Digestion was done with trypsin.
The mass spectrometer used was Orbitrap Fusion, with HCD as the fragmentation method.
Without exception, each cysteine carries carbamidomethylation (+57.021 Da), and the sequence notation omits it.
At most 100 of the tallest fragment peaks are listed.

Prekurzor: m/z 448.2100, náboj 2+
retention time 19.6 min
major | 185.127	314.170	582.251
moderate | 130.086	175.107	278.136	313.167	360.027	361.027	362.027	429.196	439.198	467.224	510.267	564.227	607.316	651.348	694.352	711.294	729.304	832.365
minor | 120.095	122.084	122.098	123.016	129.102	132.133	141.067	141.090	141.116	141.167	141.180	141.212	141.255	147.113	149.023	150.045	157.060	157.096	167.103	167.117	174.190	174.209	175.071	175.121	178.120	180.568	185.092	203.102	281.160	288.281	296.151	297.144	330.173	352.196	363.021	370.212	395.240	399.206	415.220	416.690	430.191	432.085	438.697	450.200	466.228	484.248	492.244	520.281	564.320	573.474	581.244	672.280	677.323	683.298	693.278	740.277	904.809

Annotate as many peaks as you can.
314.170 (y2); 582.251 (b6); 185.127 (y1); 467.224 (b5); 729.304 (y7); 711.294 (b7); 429.196 (y3); 683.298 (a7); 167.117 (y1-18); 352.196 (b4); 672.280 (y6); 693.278 (b7-18); 297.144 (y2-17); 281.160 (b3); 450.200 (b5-17)

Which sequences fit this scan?
R[Label:13C(6)15N(4)]GGADDER[Label:13C(6)15N(4)] 99%